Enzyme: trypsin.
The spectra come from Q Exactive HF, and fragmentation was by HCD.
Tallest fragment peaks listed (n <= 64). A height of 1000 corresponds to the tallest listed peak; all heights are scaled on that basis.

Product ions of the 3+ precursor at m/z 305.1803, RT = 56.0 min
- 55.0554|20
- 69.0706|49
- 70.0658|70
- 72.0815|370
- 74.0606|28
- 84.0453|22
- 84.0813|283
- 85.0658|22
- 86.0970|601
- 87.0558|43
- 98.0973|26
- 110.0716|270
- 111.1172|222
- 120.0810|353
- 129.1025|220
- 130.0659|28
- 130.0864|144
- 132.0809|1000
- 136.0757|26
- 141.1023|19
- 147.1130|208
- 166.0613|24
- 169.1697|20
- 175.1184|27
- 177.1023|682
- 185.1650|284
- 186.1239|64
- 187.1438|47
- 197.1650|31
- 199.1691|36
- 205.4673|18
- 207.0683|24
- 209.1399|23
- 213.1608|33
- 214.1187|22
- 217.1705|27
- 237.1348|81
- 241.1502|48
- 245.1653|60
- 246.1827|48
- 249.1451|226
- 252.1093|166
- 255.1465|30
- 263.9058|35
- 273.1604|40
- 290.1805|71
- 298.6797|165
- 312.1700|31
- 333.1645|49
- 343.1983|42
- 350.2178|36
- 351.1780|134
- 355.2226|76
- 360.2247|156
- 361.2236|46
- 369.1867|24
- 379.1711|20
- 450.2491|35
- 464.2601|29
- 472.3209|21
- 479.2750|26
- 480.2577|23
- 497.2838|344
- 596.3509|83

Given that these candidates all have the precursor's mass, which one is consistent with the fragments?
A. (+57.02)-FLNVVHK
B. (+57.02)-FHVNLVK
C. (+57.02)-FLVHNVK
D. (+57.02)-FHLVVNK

Option C. A count of matched b and y ions gives 5 for A, 4 for B, 9 for C and 4 for D.

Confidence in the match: 90%
Fragment ions: immonium V 72.0815; y1^2+ 74.0606; immonium K-NH3 84.0813; immonium L/I 86.0970; immonium N 87.0558; immonium H 110.0716; immonium F 120.0810; y1-H2O 129.1025; y1-NH3 130.0864; y1 147.1130; a1 177.1023; LV-CO internal 185.1650; NV-CO internal 186.1239; VH-CO internal 209.1399; LV internal 213.1608; NV internal 214.1187; VH internal 237.1348; y2 246.1827; y4^2+ 249.1451; HN internal 252.1093; y5^2+ 298.6797; y3-NH3 343.1983; LVH internal 350.2178; VHN internal 351.1780; y6^2+ 355.2226; y3 360.2247; VHNV internal 450.2491; LVHN internal 464.2601; y4-H2O 479.2750; y4-NH3 480.2577; y4 497.2838; y5 596.3509